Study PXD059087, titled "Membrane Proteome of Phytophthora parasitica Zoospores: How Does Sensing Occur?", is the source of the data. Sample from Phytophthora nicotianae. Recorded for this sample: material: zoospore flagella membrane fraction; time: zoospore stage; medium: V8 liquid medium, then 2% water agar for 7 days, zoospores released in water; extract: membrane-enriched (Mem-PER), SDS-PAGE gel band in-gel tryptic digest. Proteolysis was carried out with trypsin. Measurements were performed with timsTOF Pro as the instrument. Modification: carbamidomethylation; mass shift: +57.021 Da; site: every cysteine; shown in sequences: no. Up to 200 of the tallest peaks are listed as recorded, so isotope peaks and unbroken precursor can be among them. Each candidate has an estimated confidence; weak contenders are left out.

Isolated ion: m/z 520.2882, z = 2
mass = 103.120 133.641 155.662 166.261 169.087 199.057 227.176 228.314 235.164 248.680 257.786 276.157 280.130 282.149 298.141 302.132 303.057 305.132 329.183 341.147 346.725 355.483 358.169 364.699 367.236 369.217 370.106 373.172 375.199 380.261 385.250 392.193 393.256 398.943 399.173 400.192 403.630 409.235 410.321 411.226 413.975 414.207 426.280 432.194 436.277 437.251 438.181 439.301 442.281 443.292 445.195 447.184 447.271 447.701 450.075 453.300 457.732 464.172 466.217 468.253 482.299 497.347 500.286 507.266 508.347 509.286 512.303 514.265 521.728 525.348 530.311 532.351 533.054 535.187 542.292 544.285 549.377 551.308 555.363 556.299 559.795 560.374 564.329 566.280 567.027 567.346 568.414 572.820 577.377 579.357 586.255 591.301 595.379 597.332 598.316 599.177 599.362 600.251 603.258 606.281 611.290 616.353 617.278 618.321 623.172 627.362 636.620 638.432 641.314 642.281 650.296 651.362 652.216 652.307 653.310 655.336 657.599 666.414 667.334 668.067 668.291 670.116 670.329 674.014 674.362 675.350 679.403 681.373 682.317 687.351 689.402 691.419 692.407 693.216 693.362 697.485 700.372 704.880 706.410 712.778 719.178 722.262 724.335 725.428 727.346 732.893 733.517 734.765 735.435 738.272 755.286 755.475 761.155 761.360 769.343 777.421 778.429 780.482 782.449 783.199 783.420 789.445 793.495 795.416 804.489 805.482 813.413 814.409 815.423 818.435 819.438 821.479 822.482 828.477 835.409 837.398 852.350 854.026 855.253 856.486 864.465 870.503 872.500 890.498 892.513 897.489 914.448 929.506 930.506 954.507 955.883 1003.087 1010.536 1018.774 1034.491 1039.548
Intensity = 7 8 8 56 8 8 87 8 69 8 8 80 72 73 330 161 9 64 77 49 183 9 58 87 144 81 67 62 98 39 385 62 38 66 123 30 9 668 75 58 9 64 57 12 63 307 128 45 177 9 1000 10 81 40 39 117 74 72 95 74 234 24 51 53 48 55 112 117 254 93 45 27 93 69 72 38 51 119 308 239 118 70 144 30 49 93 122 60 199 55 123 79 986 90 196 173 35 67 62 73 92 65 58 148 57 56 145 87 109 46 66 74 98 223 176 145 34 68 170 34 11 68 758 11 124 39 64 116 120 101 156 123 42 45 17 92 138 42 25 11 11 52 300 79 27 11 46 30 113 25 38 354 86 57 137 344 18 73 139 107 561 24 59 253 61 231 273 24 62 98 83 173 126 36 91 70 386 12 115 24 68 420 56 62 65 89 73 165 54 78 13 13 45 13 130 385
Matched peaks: 445.195 -> y4, 655.336 -> y6, 813.413 -> y8, 227.176 -> b2, 385.250 -> b4, 482.299 -> b5, 595.379 -> b6, 821.479 -> b8, 892.513 -> b9, 367.236 -> b4-18, 577.377 -> b6-18, 280.130 -> int. PEA-18, 298.141 -> int. PEA, 369.217 -> int. LASP, 411.226 -> int. LPEA, 814.409 -> y8+i, 822.482 -> b8+i
Suggested sequence: LLASPLPEAE (95%)
PTMs: none; Molecular formula: C47H78N10O16; Calculated mass: 1038.5597 Da; Neutral mass: 1038.562 Da; Termini: one end was not made by the enzyme